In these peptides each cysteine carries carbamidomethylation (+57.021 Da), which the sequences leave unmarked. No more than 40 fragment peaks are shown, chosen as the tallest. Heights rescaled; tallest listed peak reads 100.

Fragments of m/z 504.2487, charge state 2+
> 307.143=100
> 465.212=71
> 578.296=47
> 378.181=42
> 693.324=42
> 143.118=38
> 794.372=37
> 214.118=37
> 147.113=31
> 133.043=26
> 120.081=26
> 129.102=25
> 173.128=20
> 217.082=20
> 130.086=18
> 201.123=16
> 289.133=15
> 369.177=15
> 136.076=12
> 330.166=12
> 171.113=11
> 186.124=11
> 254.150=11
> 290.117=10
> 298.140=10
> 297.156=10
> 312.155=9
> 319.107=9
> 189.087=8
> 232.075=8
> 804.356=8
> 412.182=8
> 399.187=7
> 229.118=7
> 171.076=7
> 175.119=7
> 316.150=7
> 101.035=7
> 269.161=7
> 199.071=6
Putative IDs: {"[+43.0058]-GLTDLSACK": "99%"}
PTMs: carbamylation on the N-terminus; Chemical formula: C40H70N12O16S; Matched intensity: 82%; Measured neutral mass: 1006.483 Da
Annotated peaks:
101.035	b1
129.102	y1-H2O
130.086	y1-NH3
133.043	imm. C(cam)
147.113	y1
173.128	int(LS-CO)
186.124	a2
189.087	int(TD-CO)
199.071	int(TD-H2O)
201.123	int(LS)
214.118	b2
217.082	int(TD)
229.118	int(DL)
232.075	int(AC)
289.133	y2-H2O
290.117	y2-NH3
297.156	b3-H2O
298.140	int(DLS-H2O)
307.143	y2
312.155	int(LTD-H2O)
316.150	int(DLS)
319.107	int(SAC)
330.166	int(LTD)
378.181	y3
412.182	b4-H2O
465.212	y4
578.296	y5
693.324	y6
794.372	y7

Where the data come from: Taxon: Homo sapiens. Experimental condition: clinical group: histologically normal; time: adult; material: CD4+ T cells; extract: basic reversed-phase peptide fractionation; method: basic reversed-phase fractionation, LTQ Orbitrap Velos; fraction: 16. The digestion used trypsin. Fragmentation was carried out by HCD.